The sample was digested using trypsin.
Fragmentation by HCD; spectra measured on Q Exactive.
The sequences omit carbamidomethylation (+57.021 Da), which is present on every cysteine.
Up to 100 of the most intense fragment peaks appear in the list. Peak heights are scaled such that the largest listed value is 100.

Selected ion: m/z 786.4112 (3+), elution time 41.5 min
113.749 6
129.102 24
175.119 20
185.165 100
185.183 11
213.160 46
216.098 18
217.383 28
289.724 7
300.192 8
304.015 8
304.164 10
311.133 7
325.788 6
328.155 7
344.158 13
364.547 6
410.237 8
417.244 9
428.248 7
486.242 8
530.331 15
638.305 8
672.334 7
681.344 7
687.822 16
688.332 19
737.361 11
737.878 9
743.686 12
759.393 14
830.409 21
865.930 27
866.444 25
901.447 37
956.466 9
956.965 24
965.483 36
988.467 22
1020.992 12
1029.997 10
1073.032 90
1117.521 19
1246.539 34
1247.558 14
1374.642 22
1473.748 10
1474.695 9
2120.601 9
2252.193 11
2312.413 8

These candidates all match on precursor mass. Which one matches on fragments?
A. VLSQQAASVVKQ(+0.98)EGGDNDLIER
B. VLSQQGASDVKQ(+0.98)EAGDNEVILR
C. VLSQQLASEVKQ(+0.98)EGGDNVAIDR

Final answer: A, VLSQQAASVVKQ(+0.98)EGGDNDLIER. Ion types: b and y; matched: 19 for A, 7 for B and 7 for C.

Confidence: 0.99
Interpreted peaks:
- 175.12: y(1)
- 185.17: a(2)
- 213.16: b(2)
- 216.10: int(SQ)
- 300.19: b(3)
- 304.16: y(2)
- 344.16: int(SQQ)
- 410.24: b(4)-H2O
- 417.24: y(3)
- 428.25: b(4)
- 530.33: y(4)
- 681.34: b(7)-NH3
- 687.82: y(12)++
- 737.36: y(13)++
- 759.39: y(6)
- 830.41: y(15)++
- 865.93: y(16)++
- 901.45: y(17)++
- 956.47: y(18)-H2O++
- 956.97: y(18)-NH3++
- 965.48: y(18)++
- 988.47: y(9)
- 1020.99: y(19)-NH3++
- 1073.03: y(20)++
- 1117.52: y(10)
- 1246.54: y(11)
- 1374.64: y(12)